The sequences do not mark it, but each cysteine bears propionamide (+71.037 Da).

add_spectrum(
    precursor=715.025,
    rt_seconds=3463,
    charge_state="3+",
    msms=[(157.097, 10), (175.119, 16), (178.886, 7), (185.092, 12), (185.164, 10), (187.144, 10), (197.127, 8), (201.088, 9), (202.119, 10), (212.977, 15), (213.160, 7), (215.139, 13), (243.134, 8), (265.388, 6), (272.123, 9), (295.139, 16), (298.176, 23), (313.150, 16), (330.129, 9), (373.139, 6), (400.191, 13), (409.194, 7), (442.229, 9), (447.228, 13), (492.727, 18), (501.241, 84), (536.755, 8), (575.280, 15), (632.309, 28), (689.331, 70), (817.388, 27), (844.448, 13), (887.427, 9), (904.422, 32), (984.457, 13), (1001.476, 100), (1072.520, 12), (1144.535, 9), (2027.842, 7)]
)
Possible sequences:
- LTTIIEEAEAAPSQGGGASGQR [90%]
Modified residues: none
Molecular formula: C88H147N27O35
Monoisotopic mass: 2142.0553 Da
Intensity explained: 82%
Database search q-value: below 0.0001
Protein: Epiplakin 1 (EPPK1, A0A3Q1LMV9)
Precursor neutral mass: 2142.053 Da
Stretches of unproven order: L1-T2, T3-A10, G16-A18, S19-Q21
Peaks accounted for:
y1 175.119
y4 447.228
y7 632.309
y8 689.331
y9 817.388
y9 2+ 409.194
y10 904.422
y11 1001.476
y11 2+ 501.241
y12 1072.520
y12 2+ 536.755
b2 215.139
y9-H2O 2+ 400.191
y11-NH3 984.457
y11-NH3 2+ 492.727
b2-H2O 197.127
b3-H2O 298.176
a2 187.144
internal PS-CO 157.097
internal PS 185.092
internal EA 201.088
internal IE 243.134
internal AEA 272.123
internal PSQ-H2O 295.139
internal PSQ 313.150
internal EEA 330.129

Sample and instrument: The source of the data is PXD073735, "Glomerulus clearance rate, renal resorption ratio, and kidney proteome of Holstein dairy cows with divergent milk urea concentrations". The material is from Bos taurus. Sample details: strain: German Holstein; material: kidney cortex and medulla; medium: total mixed ration, 15% crude protein. The proteins underwent trypsin digestion. Spectra from Q Exactive HF.